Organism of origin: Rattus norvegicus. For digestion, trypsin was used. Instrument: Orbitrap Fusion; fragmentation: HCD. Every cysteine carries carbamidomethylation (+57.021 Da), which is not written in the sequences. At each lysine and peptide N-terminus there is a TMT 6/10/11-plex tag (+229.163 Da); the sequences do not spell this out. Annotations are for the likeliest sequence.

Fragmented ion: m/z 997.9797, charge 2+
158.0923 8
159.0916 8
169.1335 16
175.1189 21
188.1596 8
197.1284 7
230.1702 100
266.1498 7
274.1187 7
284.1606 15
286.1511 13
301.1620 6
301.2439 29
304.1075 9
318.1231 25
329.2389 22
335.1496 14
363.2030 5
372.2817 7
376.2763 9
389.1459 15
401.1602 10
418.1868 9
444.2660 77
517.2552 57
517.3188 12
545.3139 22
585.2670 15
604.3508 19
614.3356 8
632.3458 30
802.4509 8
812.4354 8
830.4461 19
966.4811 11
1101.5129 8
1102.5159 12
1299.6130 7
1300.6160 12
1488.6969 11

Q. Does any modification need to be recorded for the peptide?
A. Yes, namely oxidation on M13.

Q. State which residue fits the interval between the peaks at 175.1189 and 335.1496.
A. Taking the difference yields 160.0307, in agreement with cysteine (C) with carbamidomethylation, residue mass 160.0306.

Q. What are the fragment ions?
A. 175.1189 y1; 335.1496 y2; 329.2389 b1; 444.2660 b2; 545.3139 b3; 632.3458 b4; 830.4461 b6; 158.0923 y1-NH3; 318.1231 y2-NH3; 418.1868 y3-CH4SO; 517.2552 y4-CH4SO; 1101.5129 y9-CH4SO; 1299.6130 y11-CH4SO; 614.3356 b4-H2O; 812.4354 b6-H2O; 301.2439 a1; 517.3188 a3; 604.3508 a4; 802.4509 a6; 169.1335 internal-PV-CO; 197.1284 internal-PV; 266.1498 internal-PVS-H2O; 274.1187 internal-SW; 284.1606 internal-PVS; 389.1459 internal-SWD; 585.2670 internal-PVSWD; 159.0916 immonium W; 230.1702 cleaved tag

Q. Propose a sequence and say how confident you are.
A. VDTSPTPVSWDVM[+15.9949]CR (confident)